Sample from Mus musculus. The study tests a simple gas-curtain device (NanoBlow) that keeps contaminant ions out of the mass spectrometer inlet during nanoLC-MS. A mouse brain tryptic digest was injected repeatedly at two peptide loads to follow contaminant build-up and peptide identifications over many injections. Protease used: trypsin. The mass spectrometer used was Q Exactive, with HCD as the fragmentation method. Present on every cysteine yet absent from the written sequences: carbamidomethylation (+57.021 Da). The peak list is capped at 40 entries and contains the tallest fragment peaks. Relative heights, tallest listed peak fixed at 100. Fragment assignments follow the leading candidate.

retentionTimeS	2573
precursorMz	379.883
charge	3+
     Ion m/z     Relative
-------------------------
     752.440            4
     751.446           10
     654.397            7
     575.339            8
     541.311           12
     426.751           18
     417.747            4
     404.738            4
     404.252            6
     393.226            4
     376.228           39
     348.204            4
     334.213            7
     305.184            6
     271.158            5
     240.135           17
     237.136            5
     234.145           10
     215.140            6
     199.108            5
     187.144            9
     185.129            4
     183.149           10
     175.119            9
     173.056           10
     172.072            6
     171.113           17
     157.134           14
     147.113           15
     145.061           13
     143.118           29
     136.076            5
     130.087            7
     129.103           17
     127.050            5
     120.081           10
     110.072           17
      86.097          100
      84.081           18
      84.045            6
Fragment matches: 84.081: immonium K-NH3 | 86.097: immonium L/I | 110.072: immonium H | 129.103: y1-H2O | 130.087: y1-NH3 | 143.118: internal-GI-CO | 145.061: a2 | 147.113: y1 | 171.113: internal-GI | 173.056: b2 | 187.144: internal-IT-CO | 199.108: internal-TP | 215.140: internal-IT | 234.145: y2 | 237.136: internal-HV | 271.158: y5^2 | 305.184: y3 | 348.204: internal-PLH | 376.228: y7^2 | 404.252: y4 | 417.747: y8-H2O^2 | 426.751: y8^2 | 541.311: y5 | 654.397: y6 | 751.446: y7
Call: N(deam)GITPLHVASK
ID confidence: fairly high
Modifications: deamidation on N1; Bond coverage: 9 of 10; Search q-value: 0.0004; Source protein: Ankyrin-2 (Ank2, Q8C8R3); Measured neutral mass: 1136.627 Da; Order not fixed by the main ion series: N1-G2